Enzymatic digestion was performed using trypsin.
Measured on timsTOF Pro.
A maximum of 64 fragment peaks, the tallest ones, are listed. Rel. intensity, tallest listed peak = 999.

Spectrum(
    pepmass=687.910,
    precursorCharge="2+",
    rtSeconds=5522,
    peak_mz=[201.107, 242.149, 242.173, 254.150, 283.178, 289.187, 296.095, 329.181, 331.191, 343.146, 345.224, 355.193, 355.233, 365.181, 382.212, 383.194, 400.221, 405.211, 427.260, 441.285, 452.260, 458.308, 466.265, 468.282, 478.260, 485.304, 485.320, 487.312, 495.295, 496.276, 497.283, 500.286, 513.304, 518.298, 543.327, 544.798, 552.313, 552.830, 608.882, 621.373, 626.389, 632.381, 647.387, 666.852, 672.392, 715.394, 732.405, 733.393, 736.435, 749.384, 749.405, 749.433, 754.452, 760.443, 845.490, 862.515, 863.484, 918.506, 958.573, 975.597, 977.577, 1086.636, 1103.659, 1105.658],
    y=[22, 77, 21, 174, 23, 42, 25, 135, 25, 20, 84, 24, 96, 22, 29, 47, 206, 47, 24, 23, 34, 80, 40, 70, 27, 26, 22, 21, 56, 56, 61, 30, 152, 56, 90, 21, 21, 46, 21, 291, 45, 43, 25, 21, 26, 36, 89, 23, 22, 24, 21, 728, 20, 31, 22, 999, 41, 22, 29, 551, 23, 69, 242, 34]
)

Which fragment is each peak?
m/z 345.224: y3
m/z 458.308: y4
m/z 621.373: y5
m/z 749.433: y6
m/z 862.515: y7
m/z 975.597: y8
m/z 1103.659: y9
m/z 608.882: y10++
m/z 400.221: b4
m/z 513.304: b5
m/z 626.389: b6
m/z 754.452: b7
m/z 441.285: y4-NH3
m/z 732.405: y6-NH3
m/z 845.490: y7-NH3
m/z 958.573: y8-NH3
m/z 1086.636: y9-NH3
m/z 254.150: b3-H2O
m/z 382.212: b4-H2O
m/z 383.194: b4-NH3
m/z 495.295: b5-H2O
m/z 496.276: b5-NH3
m/z 736.435: b7-H2O
m/z 242.149: internal LQ
m/z 329.181: internal SLQ
m/z 355.233: internal LQI
m/z 405.211: internal LQY
m/z 518.298: internal ILQY

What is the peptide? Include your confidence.
ASLQILQYLLGR (very strong, 99%)

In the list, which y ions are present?
y3, y4, y5, y6, y7, y8, y9 and y10.

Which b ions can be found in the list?
b4, b5, b6 and b7.

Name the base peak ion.
That's y7 at m/z 862.515, in other words the last 7 residues (LQYLLGR), charge 1+.